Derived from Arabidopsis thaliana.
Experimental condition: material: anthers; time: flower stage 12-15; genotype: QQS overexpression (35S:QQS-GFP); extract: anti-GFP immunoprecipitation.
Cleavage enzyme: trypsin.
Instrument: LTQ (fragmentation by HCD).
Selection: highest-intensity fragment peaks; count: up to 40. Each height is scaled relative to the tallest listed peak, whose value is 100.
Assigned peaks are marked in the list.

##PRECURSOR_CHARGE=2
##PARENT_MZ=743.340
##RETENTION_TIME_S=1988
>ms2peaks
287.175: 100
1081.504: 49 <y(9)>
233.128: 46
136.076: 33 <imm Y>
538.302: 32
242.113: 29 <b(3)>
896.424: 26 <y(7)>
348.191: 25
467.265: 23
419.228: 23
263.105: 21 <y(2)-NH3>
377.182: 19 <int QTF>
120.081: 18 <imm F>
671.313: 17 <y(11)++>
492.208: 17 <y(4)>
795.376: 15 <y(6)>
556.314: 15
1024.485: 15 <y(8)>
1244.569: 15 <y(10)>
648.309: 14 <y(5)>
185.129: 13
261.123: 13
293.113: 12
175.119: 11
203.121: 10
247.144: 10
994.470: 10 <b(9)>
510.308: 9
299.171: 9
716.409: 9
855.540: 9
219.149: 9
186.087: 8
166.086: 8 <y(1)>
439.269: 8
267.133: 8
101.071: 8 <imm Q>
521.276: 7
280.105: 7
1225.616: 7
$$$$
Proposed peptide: SGPYGQTFRPDNF [99%]
Mods: none | Molecular formula: C67H92N18O21 | Share of listed intensity explained: 42% | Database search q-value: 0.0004 | Observed mass: 1484.665 Da | Termini: one end was not made by the enzyme